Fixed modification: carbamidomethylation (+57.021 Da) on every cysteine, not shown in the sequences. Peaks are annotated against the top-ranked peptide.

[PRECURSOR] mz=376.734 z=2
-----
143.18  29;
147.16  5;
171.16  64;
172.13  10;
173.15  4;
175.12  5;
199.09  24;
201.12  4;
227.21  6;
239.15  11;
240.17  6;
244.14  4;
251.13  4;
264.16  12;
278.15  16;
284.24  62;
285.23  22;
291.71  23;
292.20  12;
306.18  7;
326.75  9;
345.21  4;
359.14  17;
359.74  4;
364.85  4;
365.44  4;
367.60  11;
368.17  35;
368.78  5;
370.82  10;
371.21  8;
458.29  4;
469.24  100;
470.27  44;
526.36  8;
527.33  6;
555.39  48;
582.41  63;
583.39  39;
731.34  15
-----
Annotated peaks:
| m/z | ion |
|---|---|
| 147.16 | y1 +K |
| 244.14 | y2 +P |
| 469.24 | y4 +PQ |
| 582.41 | y5 +I |
| 291.71 | y5 2+ |
| 171.16 | b2 +AV |
| 284.24 | b3 +I |
| 227.21 | y2-NH3 |
| 143.18 | a2 |
| 368.17 | p-H2O 2+ |
| 470.27 | y4 M+1 |
Rank 1: AVIPQPK - 90%
Molecular formula: C35H61N9O9 | Monoisotopic mass: 751.4592 Da | Explained intensity: 57% | Order not shown by the fragments: A1-V2, P4-Q5

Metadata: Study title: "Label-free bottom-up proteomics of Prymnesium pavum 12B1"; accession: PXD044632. The sample under study is from Prymnesium parvum. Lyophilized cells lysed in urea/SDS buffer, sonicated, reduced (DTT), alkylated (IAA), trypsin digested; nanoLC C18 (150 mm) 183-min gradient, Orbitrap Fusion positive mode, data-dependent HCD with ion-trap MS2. Experimental condition: strain: 12B1; material: lyophilized cell pellet; extract: tryptic peptides (urea/SDS lysate). Digestion enzyme: trypsin. Spectra were recorded on Orbitrap Fusion using CID fragmentation. MS2 resolution: low (0.5 m/z tolerance).